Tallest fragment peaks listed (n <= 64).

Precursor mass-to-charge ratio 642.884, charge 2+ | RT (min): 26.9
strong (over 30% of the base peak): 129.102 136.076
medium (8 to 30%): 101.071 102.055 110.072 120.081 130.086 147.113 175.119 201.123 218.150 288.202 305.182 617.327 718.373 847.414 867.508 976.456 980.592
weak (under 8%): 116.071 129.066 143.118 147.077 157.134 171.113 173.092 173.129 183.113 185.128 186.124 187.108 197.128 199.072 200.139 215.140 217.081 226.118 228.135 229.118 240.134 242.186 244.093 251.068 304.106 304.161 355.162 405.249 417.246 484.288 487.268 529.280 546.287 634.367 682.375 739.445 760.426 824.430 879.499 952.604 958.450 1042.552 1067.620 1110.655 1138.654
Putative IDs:
* LNRLLEGAISAK | high, 99%
Mods: none
Elemental formula: C56H101N17O17
Theoretical neutral mass: 1283.7561 Da
Intensity explained: 41%
Cleavages seen: 6 of 11
Explained peaks: Imm-E = 102.055 | y1-H2O = 129.102 | y1-NH3 = 130.086 | y1 = 147.113 | a2 = 200.139 | y2-NH3 = 201.123 | y2 = 218.150 | b2 = 228.135 | y3 = 305.182 | precursor-NH3(2+) = 634.367 | b6 = 739.445 | b8 = 867.508 | b9 = 980.592 | b10 = 1067.620 | b11 = 1138.654

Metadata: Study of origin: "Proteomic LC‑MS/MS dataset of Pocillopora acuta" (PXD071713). The sample material stems from Pocillopora acuta. Conditions of this sample: material: whole larvae (pool of 10); time: planula larva. The protease here was trypsin. Acquisition details: instrument Q Exactive HF, fragmentation HCD.